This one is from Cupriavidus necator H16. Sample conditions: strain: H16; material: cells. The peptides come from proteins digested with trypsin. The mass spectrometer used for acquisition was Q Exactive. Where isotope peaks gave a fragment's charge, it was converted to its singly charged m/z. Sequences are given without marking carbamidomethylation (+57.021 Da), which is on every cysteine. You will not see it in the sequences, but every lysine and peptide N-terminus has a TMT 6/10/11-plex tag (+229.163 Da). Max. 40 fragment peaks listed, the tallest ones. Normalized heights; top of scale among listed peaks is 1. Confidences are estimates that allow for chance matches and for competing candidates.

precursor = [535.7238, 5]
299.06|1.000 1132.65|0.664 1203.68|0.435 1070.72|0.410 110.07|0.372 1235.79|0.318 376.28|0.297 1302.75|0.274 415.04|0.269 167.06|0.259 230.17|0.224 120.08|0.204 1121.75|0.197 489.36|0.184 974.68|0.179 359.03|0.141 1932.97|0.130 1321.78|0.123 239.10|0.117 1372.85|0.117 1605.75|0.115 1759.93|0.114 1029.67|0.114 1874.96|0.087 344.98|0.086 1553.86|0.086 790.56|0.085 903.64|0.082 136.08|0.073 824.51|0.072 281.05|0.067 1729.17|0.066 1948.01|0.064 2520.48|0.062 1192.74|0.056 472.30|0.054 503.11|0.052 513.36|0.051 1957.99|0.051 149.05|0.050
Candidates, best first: {"LKEGMDAVHNFALKGK": "98%"}
Formula: C110[13C]16H208N26[15N]4O30S | Bond coverage: 9 of 15 | Taxon: Cupriavidus necator | Precursor neutral mass: 2673.583 Da | Residues the ladder does not order: L1-D6, K14-G15
Assigned peaks:
299.06|1.000 [none] 1132.65|0.664 [b6] 1203.68|0.435 [b7] 1070.72|0.410 [none] 110.07|0.372 [H immonium] 1235.79|0.318 [y7] 376.28|0.297 [y1] 1302.75|0.274 [b8] 415.04|0.269 [none] 167.06|0.259 [none] 230.17|0.224 [intact tag] 120.08|0.204 [F immonium] 1121.75|0.197 [y6] 489.36|0.184 [none] 974.68|0.179 [y5] 359.03|0.141 [none] 1932.97|0.130 [none] 1321.78|0.123 [none] 239.10|0.117 [none] 1372.85|0.117 [y8] 1605.75|0.115 [none] 1759.93|0.114 [none] 1029.67|0.114 [none] 1874.96|0.087 [none] 344.98|0.086 [none] 1553.86|0.086 [b10] 790.56|0.085 [y3] 903.64|0.082 [y4] 136.08|0.073 [none] 824.51|0.072 [none] 281.05|0.067 [none] 1729.17|0.066 [none] 1948.01|0.064 [none] 2520.48|0.062 [none] 1192.74|0.056 [none] 472.30|0.054 [none] 503.11|0.052 [none] 513.36|0.051 [none] 1957.99|0.051 [none] 149.05|0.050 [none]